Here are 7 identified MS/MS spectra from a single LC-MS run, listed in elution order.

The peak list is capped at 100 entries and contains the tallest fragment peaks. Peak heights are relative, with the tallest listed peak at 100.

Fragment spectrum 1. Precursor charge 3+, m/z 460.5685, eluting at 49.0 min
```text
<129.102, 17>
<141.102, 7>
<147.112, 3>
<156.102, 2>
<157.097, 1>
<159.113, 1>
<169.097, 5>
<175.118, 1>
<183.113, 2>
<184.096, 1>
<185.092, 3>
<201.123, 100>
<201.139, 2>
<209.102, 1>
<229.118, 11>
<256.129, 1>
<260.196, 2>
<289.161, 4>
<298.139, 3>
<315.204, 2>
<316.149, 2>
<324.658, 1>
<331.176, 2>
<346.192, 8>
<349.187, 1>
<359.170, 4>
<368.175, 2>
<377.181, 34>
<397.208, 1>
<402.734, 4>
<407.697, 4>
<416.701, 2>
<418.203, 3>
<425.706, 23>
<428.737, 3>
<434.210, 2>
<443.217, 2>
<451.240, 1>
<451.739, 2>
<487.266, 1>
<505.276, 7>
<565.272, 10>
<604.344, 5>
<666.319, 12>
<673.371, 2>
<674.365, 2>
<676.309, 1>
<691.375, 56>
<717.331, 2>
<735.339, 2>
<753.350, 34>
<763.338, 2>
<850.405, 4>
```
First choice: TVKSNPSYQAER
How sure: 0.90
Other candidates: n/a
Marked peaks: {"internal PS-CO": 157.097, "y1": 175.118, "b2-H2O": 183.113, "internal PS": 185.092, "b2": 201.123, "internal VKS": 315.204, "y5-H2O 2+": 324.658, "y6-H2O 2+": 368.175, "y6 2+": 377.181, "y7-H2O 2+": 416.701, "y7 2+": 425.706, "y5": 666.319, "y6-H2O": 735.339, "y6": 753.350, "y7": 850.405}

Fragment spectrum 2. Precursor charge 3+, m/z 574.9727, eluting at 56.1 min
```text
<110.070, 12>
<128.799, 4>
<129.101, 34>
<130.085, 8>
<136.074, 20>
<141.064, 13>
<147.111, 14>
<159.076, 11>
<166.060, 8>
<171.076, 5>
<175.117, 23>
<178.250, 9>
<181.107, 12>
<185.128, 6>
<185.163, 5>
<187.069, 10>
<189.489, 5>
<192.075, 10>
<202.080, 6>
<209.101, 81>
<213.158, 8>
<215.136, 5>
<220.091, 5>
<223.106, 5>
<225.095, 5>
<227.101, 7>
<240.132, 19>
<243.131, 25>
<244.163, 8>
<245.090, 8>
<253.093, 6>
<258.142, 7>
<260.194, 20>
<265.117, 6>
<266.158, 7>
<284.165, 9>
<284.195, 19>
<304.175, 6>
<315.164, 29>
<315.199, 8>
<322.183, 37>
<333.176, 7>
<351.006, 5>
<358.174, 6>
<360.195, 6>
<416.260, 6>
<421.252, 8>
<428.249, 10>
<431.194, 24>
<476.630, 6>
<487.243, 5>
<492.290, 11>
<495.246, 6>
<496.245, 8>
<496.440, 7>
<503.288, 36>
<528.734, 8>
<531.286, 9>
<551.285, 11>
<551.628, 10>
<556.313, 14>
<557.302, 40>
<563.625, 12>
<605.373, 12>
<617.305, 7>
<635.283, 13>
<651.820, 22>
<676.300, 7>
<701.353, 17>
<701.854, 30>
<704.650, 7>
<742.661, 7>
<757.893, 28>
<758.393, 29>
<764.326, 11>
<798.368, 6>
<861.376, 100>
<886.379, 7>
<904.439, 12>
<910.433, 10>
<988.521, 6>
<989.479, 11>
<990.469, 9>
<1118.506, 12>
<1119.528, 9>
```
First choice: AHLVAIEKPEC[+71.0371]TGQR
How sure: 0.90
Other candidates: n/a
Marked peaks: {"H immonium": 110.070, "internal TG-H2O": 141.064, "internal TG": 159.076, "y1": 175.117, "a2": 181.107, "internal AI": 185.128, "internal LV-CO": 185.163, "b2": 209.101, "internal LV": 213.158, "internal IE-CO": 215.136, "internal PE": 227.101, "internal EK-H2O": 240.132, "internal IE": 243.131, "internal EK": 258.142, "internal LVA": 284.195, "b3-H2O": 304.175, "b3": 322.183, "y3": 360.195, "b4": 421.252, "y7 2+": 431.194, "b5": 492.290, "y8 2+": 495.246, "y14 3+": 551.285, "b6": 605.373, "y5": 635.283, "y11 2+": 651.820, "y12 2+": 701.353, "b13-H2O 2+": 701.854, "y13 2+": 757.893, "y13 2+ M+1": 758.393, "y6": 764.326, "y7": 861.376, "y8": 989.479, "y9": 1118.506}

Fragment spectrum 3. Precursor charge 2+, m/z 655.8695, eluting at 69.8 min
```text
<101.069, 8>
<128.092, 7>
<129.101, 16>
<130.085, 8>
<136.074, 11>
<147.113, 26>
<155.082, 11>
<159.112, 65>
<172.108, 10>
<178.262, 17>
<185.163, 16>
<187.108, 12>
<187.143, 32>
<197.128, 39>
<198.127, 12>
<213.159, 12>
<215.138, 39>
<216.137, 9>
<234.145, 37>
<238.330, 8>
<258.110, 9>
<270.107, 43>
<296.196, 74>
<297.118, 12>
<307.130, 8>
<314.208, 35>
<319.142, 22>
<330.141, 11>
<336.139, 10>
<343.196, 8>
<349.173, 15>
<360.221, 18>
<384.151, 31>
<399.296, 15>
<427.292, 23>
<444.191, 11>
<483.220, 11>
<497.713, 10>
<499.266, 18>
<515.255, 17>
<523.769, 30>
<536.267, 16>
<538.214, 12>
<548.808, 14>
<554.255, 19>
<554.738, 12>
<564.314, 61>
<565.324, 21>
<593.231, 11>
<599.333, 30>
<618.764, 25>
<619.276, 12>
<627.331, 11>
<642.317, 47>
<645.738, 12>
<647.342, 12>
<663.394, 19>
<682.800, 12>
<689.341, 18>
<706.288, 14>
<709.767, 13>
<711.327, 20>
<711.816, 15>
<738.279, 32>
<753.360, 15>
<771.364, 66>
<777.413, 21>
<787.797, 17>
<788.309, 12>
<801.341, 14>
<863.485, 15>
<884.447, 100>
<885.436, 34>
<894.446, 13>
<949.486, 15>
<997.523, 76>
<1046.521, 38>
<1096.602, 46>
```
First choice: ITVLIEGHVDSK
How sure: 0.99
Other candidates: n/a
Marked peaks: {"y1-H2O": 129.101, "y1-NH3": 130.085, "y1": 147.113, "internal VL-CO": 185.163, "a2": 187.143, "b2-H2O": 197.128, "internal VL": 213.159, "b2": 215.138, "y2-H2O": 216.137, "y2": 234.145, "b3-H2O": 296.196, "b3": 314.208, "y3": 349.173, "a4": 399.296, "b4": 427.292, "y9 2+": 499.266, "y10 2+": 548.808, "y11 2+": 599.333, "y6": 642.317, "y7-H2O": 753.360, "y7": 771.364, "b8": 863.485, "y8": 884.447, "y9": 997.523, "y10": 1096.602}

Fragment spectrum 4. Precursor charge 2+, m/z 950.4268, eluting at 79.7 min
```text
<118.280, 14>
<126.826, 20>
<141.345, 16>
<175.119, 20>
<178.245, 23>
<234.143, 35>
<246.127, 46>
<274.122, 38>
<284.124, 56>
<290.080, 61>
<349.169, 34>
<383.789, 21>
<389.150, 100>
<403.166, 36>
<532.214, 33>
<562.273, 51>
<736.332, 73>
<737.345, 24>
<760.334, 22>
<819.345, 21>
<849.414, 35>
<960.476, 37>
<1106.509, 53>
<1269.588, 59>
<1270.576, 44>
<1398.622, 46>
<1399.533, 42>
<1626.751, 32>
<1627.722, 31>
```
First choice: VC[+71.0371]DIEYEQLC[+71.0371]NVDSK
How sure: 0.90
Other candidates: n/a
Marked peaks: {"y2": 234.143, "a2": 246.127, "b2": 274.122, "internal C[+71.0371]D": 290.080, "y3": 349.169, "b3": 389.150, "internal C[+71.0371]DI": 403.166, "y5": 562.273, "y6": 736.332, "y7": 849.414, "y9": 1106.509, "y10": 1269.588, "y11": 1398.622, "y13": 1626.751}

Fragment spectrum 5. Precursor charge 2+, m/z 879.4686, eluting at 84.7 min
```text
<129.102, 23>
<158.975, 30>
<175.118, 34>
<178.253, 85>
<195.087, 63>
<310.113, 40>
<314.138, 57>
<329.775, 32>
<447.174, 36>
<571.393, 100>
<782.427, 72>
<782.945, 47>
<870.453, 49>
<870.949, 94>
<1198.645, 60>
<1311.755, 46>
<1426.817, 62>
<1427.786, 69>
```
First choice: HGHDINELVGDGIILR
How sure: 0.90
Other candidates: n/a
Marked peaks: {"y1": 175.118, "b2": 195.087, "internal GHD": 310.113, "b3-H2O": 314.138, "b4": 447.174, "y5": 571.393, "y14 2+": 782.427, "parent-H2O 2+": 870.453, "parent-NH3 2+": 870.949, "y12": 1311.755, "y13": 1426.817}

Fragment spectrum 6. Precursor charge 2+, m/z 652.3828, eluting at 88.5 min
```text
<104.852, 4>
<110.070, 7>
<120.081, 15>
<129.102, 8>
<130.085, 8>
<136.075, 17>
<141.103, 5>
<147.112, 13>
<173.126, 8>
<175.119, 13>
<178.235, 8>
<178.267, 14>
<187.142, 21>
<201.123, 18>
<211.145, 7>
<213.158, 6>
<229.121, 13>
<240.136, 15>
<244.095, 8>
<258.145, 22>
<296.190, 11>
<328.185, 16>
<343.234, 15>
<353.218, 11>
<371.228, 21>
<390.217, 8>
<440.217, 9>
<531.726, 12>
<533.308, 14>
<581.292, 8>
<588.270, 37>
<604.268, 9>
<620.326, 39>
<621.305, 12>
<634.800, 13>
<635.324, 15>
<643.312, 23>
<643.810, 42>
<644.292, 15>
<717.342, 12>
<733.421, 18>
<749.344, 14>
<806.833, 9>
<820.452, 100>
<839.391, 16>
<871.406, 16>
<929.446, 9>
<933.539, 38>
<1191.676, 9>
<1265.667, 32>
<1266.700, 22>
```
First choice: IGSLLSISGTVTR
How sure: 0.99
Other candidates: n/a
Marked peaks: {"y1": 175.119, "b3-H2O": 240.136, "b3": 258.145, "a4": 343.234, "b4-H2O": 353.218, "b4": 371.228, "y5": 533.308, "y7": 733.421, "y8": 820.452, "y9": 933.539}

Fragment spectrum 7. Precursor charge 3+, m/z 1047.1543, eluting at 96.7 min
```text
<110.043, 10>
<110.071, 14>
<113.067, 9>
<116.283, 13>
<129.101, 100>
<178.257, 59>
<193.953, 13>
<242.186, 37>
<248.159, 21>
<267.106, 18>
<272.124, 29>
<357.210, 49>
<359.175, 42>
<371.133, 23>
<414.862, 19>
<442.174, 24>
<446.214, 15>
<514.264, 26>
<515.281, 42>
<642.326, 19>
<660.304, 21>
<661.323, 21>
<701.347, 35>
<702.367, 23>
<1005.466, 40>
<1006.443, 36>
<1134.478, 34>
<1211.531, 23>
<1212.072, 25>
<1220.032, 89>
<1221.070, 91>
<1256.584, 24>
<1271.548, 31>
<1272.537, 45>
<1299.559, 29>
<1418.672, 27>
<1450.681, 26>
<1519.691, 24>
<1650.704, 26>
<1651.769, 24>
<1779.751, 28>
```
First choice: LKDWSAPFNSTIEMTFHESQEFHETK
How sure: 0.90
Other candidates: n/a
Marked peaks: {"H immonium": 110.071, "y1-H2O": 129.101, "b2": 242.186, "y2": 248.159, "b3": 357.210, "y4": 514.264, "y5": 661.323, "b6": 701.347, "y8": 1005.466, "y9": 1134.478, "y20-NH3 2+": 1211.531, "y20 2+": 1220.032, "y10": 1271.548, "y12": 1519.691, "y13": 1650.704, "y14": 1779.751}

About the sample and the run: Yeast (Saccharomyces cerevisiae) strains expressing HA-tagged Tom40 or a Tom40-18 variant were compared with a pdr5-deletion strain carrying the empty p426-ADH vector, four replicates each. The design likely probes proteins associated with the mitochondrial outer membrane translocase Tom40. Recorded for this sample: organism: Saccharomyces cerevisiae. Digestion: trypsin. Peptides were fragmented with HCD.